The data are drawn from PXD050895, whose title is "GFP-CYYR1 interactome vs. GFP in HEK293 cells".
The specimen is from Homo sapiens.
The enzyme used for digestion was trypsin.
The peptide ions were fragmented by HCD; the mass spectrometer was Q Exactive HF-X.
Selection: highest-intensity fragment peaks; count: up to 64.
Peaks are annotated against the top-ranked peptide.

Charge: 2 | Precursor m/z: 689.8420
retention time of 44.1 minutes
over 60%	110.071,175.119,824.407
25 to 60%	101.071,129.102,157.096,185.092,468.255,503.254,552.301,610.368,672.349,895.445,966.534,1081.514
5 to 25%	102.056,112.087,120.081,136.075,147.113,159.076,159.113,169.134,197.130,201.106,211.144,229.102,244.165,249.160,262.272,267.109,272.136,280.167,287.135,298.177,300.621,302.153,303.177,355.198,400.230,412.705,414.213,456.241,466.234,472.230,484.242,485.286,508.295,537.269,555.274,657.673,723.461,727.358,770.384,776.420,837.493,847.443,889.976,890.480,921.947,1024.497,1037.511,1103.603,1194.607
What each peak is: 102.056: imm E | 112.087: imm R-NH3 | 157.096: a2+ | 175.119: y1+ | 185.092: b2+ | 280.167: b3-H2O+ | 298.177: b3+ | 355.198: b4+ | 412.705: y8++ | 466.234: b5-H2O+ | 472.230: y4+ | 484.242: b5+ | 537.269: b6-H2O+ | 555.274: b6+ | 727.358: y7+ | 824.407: y8+ | 895.445: y9+ | 1024.497: y10+ | 1081.514: y11+ | 1194.607: y12+
Putative peptide: SPLGEAPPGTPPCR
Probability correct: 99%
Elemental formula: C59H95N17O19S
Precursor error: -1.2 ppm
Intensity explained: 37%
Cleavages seen: 8 of 13
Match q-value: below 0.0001
Source protein: Zinc finger protein 428 (ZNF428, Q96B54)
Taxon: Homo sapiens
Order not shown by the fragments: S1-P2, P8-T10, P11-C13
Likely also present: YLHENLPIPQR, 2+, precursor 690.38. Ions: 303.177: y2+ | 400.230: y3+ | 414.213: b3+ | 610.368: y5+ | 770.384: b6+ | 837.493: y7+ | 966.534: y8+ | 1103.603: y9+